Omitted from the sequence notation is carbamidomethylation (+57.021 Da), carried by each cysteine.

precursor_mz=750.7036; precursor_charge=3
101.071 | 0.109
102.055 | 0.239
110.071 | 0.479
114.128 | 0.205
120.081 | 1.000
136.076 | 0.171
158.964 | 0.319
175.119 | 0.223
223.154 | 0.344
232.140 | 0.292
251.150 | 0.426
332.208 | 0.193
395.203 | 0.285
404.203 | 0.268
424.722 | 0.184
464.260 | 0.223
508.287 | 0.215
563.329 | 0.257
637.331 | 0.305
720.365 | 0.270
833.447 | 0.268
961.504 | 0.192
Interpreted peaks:
175.119: y1
232.140: y2
395.203: y3
508.287: y4
637.331: y5
251.150: b2
464.260: b4
563.329: b5
424.722: b8^2+
720.365: y6-64
833.447: y7-64
961.504: y8-64
332.208: b3-18
223.154: a2
101.071: immonium Q
102.055: immonium E
110.071: immonium H
120.081: immonium F
136.076: immonium Y
Ranking:
1) HLVNVNNGETFQLM[Oxidation]ELYGR (99%)
Modified residues: oxidation on M14 | Molecular formula: C98H152N28O31S | Precursor error: -0.4 ppm | Intensity explained: 88% | Cleavages seen: 9 of 18 | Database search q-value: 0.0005 | Species: Rattus norvegicus | Order taken from the database: H1-L2, V3-N4, N6-G8, E9-M14

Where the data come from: Species: Rattus norvegicus. Sample conditions: method: nanoLC-MS/MS, data-dependent acquisition, label-free. Peptides were produced with trypsin as the protease.